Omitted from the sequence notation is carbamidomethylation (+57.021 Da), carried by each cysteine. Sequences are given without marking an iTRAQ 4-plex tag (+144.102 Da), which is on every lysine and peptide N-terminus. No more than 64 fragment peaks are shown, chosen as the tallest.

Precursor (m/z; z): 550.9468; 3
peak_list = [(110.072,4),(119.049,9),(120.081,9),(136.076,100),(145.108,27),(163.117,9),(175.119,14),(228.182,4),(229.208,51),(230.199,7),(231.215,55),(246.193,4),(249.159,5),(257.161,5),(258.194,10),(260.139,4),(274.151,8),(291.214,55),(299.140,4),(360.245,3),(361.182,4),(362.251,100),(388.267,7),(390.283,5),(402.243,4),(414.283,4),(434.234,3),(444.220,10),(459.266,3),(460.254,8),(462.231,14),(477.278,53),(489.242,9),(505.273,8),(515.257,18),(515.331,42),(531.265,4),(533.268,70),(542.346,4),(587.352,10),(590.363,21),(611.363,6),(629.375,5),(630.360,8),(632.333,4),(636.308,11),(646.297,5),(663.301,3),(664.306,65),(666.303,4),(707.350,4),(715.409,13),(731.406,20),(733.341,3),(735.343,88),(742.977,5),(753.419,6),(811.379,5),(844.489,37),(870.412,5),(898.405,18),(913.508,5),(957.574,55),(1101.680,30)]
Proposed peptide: ESTAMAYYLDAK (99%)
Molecular formula: C68[13C]6H115N15[15N]2O23S | Error: -1.7 ppm | Explained intensity: 59% | Order not fixed by the main ion series: none
Fragment annotation: y1 (291.214) | y2 (362.251) | y3 (477.278) | y4 (590.363) | y5 (753.419) | b1 (274.151) | b2 (361.182) | b3 (462.231) | b4 (533.268) | b5 (664.306) | b6 (735.343) | b7 (898.405) | y3-H2O (459.266) | y3-NH3 (460.254) | b3-H2O (444.220) | b4-H2O (515.257) | b5-H2O (646.297) | a3 (434.234) | a4 (505.273) | a5 (636.308) | a6 (707.350) | a7 (870.412) | imm(Y) (136.076) | intact tag (145.108)
Apparently also in the isolation window: LLTDAGIVR, charge 2, m/z 551.34; its peaks: y1 (175.119) | y5 (515.331) | b4 (587.352) | b6 (715.409) | y7 (731.406) | y8 (844.489)

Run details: Origin (species): Neisseria gonorrhoeae. Sample details: material: cells; medium: GC agar; time: 20 h growth; extract: whole-cell lysate, tryptic peptides; itraq channels: reference strain ATCC 49226 (114) and three cephalosporin-resistant clinical isolates (115, 116, 117). Digestion: trypsin. The instrument in this experiment was Q Exactive.